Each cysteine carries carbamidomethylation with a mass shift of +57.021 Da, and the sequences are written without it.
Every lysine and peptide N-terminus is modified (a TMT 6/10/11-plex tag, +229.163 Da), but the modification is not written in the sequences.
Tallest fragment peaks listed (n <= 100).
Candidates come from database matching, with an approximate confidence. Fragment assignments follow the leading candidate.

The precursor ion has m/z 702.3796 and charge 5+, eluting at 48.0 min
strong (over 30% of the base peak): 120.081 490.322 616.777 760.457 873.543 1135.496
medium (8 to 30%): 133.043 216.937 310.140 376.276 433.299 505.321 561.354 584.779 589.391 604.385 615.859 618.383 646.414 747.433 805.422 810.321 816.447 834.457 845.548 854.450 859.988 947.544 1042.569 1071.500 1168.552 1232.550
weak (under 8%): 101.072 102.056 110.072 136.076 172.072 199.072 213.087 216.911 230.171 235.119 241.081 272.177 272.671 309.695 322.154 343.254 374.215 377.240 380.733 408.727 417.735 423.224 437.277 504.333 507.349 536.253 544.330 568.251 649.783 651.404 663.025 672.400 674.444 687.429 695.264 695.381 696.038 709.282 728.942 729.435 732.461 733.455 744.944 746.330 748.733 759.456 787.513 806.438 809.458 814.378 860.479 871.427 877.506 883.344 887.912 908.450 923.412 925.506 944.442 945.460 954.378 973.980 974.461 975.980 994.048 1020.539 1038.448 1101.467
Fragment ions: 101.072: Q immonium, 102.056: E immonium, 110.072: H immonium, 120.081: F immonium, 133.043: C(cam) immonium, 230.171: cleaved tag, 272.671: y_3-17^2, 376.276: y_1, 377.240: b_1, 433.299: y_2, 490.322: b_2, 544.330: y_3-17, 561.354: y_3, 618.383: b_3, 663.025: y_13^3, 674.444: y_4, 687.429: y_8^2, 695.381: y_14^3, 744.944: y_9^2, 747.433: b_4, 748.733: y_15^3, 787.513: y_5, 805.422: y_17^3, 809.458: y_10^2, 816.447: b_5-18, 834.457: b_5, 854.450: y_18^3, 859.988: y_11^2, 925.506: y_12^2, 947.544: b_6, 994.048: y_13^2, 1042.569: y_14^2
Matches:
#1 FIQESIFGLCPHMTEDNKDLIQGK - 99%
Mods: only the fixed ones
Mass error: +3.0 ppm
Matched intensity: 33%
Bond coverage: 20 of 23
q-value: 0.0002
From protein: Protein disulfide-isomerase A3 (Pdia3, P11598)
Neutral mass: 3506.862 Da
Stretches of unproven order: G8-L9, N17-D19

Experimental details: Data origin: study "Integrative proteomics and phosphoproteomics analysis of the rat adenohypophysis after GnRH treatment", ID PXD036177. Species of origin: Rattus norvegicus. Recorded for this sample: material: adenohypophysis; multiplexed conditions: negative control and GnRH (gonadorelin) treated. Cleaved with trypsin. Fragment spectra were generated by HCD and measured on Q Exactive HF.